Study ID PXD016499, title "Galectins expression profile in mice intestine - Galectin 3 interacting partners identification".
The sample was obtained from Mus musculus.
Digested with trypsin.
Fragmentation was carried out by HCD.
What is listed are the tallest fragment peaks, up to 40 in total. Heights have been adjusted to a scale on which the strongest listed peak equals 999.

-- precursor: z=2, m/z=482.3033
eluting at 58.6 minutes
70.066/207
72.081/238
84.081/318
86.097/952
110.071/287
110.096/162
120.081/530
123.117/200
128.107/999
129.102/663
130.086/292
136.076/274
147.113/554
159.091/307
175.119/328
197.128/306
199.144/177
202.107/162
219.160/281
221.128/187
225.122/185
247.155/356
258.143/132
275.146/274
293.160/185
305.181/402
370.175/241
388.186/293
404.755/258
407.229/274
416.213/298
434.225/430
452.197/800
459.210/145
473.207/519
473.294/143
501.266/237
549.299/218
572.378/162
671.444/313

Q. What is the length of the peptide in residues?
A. Residue count: 8.

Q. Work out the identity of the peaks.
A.
- 128.107: a1
- 86.097: L/I immonium
- 129.102: y1-H2O
- 147.113: y1
- 84.081: K-NH3 immonium
- 671.444: y6
- 130.086: y1-NH3
- 110.071: H immonium
- 404.755: y7^2
- 72.081: V immonium
- 293.160: b2
- 572.378: y5
- 473.294: parent-H2O^2
- 258.143: y2-NH3

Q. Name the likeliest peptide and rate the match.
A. [Acetyl]-IHVILAQK
Probability correct: 85%

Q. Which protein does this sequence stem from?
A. Mini-chromosome maintenance complex-binding protein (Mcmbp, Q8R3C0), residues 307 to 314.